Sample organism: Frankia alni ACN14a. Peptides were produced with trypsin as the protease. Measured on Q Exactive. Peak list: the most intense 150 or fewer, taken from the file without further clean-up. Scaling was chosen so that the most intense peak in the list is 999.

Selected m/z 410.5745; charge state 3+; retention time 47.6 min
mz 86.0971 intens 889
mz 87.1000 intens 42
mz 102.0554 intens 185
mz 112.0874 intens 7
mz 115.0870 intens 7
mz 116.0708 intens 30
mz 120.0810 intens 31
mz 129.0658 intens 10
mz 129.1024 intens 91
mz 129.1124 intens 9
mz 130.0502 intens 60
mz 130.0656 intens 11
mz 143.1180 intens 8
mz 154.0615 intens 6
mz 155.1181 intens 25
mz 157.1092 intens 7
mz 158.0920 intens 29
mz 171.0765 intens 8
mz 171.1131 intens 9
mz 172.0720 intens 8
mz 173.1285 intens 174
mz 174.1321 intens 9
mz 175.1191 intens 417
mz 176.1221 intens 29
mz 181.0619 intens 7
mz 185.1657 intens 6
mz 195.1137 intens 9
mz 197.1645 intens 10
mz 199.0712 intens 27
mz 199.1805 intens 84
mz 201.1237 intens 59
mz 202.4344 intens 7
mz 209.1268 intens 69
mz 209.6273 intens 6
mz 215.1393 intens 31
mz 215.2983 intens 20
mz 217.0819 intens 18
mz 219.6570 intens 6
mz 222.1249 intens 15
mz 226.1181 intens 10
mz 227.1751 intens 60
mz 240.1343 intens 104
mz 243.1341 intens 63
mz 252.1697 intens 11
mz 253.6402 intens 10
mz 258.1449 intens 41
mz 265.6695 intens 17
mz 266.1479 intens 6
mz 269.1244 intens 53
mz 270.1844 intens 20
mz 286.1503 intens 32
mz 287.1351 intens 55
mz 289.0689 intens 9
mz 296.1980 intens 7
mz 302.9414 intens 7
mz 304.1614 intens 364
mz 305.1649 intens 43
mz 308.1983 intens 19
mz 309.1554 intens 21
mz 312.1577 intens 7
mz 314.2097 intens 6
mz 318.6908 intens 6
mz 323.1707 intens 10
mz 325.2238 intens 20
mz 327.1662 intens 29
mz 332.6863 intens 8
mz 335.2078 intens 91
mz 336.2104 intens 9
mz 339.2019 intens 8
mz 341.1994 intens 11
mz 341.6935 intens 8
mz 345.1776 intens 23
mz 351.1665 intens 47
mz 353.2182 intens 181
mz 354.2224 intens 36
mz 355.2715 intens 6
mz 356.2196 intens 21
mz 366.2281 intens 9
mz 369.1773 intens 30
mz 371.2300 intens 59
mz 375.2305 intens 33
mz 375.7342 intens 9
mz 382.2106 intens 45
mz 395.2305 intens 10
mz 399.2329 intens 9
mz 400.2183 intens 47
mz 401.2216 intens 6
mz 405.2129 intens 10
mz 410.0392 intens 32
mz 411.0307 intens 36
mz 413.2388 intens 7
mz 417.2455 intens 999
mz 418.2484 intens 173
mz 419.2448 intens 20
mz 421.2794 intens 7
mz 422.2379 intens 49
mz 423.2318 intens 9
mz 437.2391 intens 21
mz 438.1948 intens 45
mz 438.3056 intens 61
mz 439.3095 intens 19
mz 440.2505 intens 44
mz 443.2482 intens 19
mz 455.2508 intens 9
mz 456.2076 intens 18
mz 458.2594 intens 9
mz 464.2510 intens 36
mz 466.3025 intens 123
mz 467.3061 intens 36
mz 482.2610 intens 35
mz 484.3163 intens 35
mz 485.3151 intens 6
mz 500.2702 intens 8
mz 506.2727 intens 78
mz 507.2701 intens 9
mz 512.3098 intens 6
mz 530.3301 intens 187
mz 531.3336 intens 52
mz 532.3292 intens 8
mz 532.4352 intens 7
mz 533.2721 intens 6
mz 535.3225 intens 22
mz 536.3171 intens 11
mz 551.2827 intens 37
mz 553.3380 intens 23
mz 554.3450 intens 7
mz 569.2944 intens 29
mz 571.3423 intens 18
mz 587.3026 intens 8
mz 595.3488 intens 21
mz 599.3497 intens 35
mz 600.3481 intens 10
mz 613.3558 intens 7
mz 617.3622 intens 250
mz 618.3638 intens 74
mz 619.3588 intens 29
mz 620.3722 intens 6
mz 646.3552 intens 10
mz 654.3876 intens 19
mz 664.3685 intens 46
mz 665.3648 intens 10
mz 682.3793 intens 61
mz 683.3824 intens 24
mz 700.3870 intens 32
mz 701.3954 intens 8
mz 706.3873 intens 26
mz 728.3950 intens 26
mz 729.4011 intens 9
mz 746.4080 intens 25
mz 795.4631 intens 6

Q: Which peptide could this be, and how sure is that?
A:
#1 EKLLESLLER (0.99)

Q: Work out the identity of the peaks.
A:
ion	m/z
y3	417.2455
imm. L/I	86.0971
y1	175.1191
y2	304.1614
y5	617.3622
y4	530.3301
a1	102.0554
b3-H2O	353.2182
y3+i	418.2484
b4-H2O	466.3025
b2-H2O	240.1343
int. LL-CO	199.1805
y5+i	618.3638
y3²⁺	209.1268
int. LE	243.1341
b6-H2O	682.3793
int. LL	227.1751
b3	371.2300
y2-NH3	287.1351
y4+i	531.3336
y3-NH3	400.2183
y2+i	305.1649
imm. L/I+i	87.1000
b2	258.1449
b3-H2O+i	354.2224
b4-H2O+i	467.3061
b4	484.3163
y5-H2O	599.3497
y2-H2O	286.1503
b6	700.3870
int. LE-CO	215.1393
y1+i	176.1221
y1-NH3	158.0920
int. ES-H2O	199.0712
y6-H2O	728.3950
y6	746.4080
b6-H2O+i	683.3824
int. LLE	356.2196
b5-H2O	595.3488
int. LLES	443.2482
int. ES	217.0819
y4²⁺	265.6695
y5-H2O+i	600.3481
y3-H2O	399.2329
imm. R	129.1124
y6-H2O+i	729.4011
b6+i	701.3954
b6-H2O²⁺	341.6935
imm. R-NH3	112.0874
y1-H2O	157.1092
b5	613.3558
b7-H2O	795.4631
int. KLL	355.2715
y3-NH3+i	401.2216
b4+i	485.3151
y3²⁺+i	209.6273
Probable second peptide in the scan: LSLPFSR, 2+, precursor 410.24. Ions: b2 201.1237, b3 314.2097, y4 506.2727, y5 619.3588, y6 706.3873